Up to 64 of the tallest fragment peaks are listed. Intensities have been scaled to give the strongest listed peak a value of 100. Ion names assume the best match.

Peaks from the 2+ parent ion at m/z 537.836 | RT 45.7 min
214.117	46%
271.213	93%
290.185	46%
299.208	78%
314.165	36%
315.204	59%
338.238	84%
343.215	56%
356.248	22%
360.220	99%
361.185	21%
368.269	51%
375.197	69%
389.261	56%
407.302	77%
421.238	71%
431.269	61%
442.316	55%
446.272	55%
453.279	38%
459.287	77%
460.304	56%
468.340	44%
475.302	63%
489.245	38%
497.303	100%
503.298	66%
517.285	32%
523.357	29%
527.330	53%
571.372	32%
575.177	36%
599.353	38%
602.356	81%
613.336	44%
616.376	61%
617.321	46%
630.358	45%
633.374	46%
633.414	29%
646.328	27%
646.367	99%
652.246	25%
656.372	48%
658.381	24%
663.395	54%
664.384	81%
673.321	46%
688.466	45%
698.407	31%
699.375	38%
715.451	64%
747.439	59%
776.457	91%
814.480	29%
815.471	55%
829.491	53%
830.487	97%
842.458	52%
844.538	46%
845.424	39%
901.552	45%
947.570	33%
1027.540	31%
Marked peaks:
360.220  y(3)
459.287  y(4)
663.395  y(6)
776.457  y(7)
299.208  b(3)
616.376  b(6)
715.451  b(7)
829.491  b(8)
646.367  y(6)-NH3
599.353  b(6)-NH3
698.407  b(7)-NH3
271.213  a(3)
361.185  internal FVN
Putative IDs:
  KGLIGFVNVK, probable
Elemental formula: C51H87N13O12
Calculated monoisotopic mass: 1073.6597 Da
Intensity explained: 25%
Cleavages seen: 5 of 9
Neutral mass: 1073.657 Da
Residues whose order the peaks leave open: K1-L3, G5-F6, V9-K10

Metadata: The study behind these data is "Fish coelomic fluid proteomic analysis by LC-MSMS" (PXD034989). Proteins were digested with trypsin. Note that the instrument was timsTOF Pro.